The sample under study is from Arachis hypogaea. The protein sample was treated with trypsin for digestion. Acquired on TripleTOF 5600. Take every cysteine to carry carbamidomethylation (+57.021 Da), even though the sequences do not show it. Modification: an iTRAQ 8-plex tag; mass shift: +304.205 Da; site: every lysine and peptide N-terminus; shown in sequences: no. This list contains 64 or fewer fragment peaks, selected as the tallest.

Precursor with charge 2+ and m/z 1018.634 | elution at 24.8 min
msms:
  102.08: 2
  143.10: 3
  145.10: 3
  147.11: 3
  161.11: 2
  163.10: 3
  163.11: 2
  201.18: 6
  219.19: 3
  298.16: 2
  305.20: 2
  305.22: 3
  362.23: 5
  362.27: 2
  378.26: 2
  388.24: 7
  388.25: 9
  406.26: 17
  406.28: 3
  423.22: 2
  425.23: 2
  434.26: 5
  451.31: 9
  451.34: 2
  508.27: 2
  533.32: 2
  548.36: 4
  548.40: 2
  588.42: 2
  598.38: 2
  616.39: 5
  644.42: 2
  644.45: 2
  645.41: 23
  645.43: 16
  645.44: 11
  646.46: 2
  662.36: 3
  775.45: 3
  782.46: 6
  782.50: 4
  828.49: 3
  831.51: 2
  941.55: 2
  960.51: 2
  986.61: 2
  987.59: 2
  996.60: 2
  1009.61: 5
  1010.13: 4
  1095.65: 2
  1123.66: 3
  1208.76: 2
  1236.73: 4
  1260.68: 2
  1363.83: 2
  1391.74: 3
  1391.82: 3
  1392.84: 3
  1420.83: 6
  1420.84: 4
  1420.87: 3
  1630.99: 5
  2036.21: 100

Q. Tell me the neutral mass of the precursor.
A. 2035.253 Da, where the mass equals 2 times (m/z − 1.00728).

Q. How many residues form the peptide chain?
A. Residue count: 13.

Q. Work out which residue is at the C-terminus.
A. Lysine [K].

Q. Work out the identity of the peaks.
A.
451.31  y1
548.36  y2
645.43  y3
782.46  y4
996.60  y6
1208.76  y8
1420.84  y10
1630.99  y12
406.26  b1
616.39  b3
828.49  b5
941.55  b6
1391.82  b10
598.38  b3-H2O
1123.66  b8-H2O
1236.73  b9-H2O
378.26  a1
1009.61  prec-H2O^2
2036.21  prec
423.22  int PLPD

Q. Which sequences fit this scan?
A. TPLPDIVTIHPPK
Match confidence: almost certain, 99%

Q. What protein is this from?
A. 40S ribosomal protein S3 (Ahy_A01g001693, A0A0A6ZDX8), residues 203 to 215 (shared; other genes: 2).

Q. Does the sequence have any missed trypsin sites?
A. Zero.